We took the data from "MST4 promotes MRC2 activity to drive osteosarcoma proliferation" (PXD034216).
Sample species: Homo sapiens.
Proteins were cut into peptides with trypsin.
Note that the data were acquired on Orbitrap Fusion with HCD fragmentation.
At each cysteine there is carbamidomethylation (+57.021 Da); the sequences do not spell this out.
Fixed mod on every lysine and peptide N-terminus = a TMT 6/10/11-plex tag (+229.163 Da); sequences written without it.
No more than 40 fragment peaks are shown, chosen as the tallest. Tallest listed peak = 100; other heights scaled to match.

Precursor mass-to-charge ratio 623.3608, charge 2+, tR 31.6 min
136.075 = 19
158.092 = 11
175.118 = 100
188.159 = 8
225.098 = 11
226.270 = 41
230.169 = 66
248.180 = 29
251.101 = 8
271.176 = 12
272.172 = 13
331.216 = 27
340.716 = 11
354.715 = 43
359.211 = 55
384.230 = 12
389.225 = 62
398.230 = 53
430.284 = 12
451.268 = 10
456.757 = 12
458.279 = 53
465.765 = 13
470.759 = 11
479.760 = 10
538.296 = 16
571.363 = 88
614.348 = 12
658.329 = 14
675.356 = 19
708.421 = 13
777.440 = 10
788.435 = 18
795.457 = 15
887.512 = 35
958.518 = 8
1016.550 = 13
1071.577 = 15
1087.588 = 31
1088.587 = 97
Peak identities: y1 +R at 175.118; y3 +YL at 451.268; y4 +S at 538.296; y5 +H at 675.356; y6 +L at 788.435; y7 +V at 887.512; b1 +E at 359.211; b2 +V at 458.279; b3 +L at 571.363; b4 +H at 708.421; b4 2+ at 354.715; b5 +S at 795.457; b5 2+ at 398.230; b6 +Y at 958.518; b6 2+ at 479.760; y1-NH3 at 158.092; y2-NH3 at 271.176; y5-NH3 at 658.329; b5-H2O at 777.440; b5-H2O 2+ at 389.225; b6-H2O 2+ at 470.759; a1 at 331.216; a2 at 430.284; precursor-H2O 2+ at 614.348; internal HS at 225.098; internal SY at 251.101; imm Y at 136.075; tag ion at 230.169
Candidate: EVLHSYLR (firm, 99%)
Mods: only the fixed ones
Molecular formula: C54[13C]4H93N14[15N]O15
Calculated monoisotopic mass: 1244.7080 Da
Precursor error: -0.8 ppm
Bonds covered: 7 of 7
Protein: Mitochondrial-processing peptidase subunit alpha (PMPCA, Q10713)
Protein positions: 236-243
Species: Homo sapiens
Neutral mass: 1244.707 Da
Order not fixed by the main ion series: none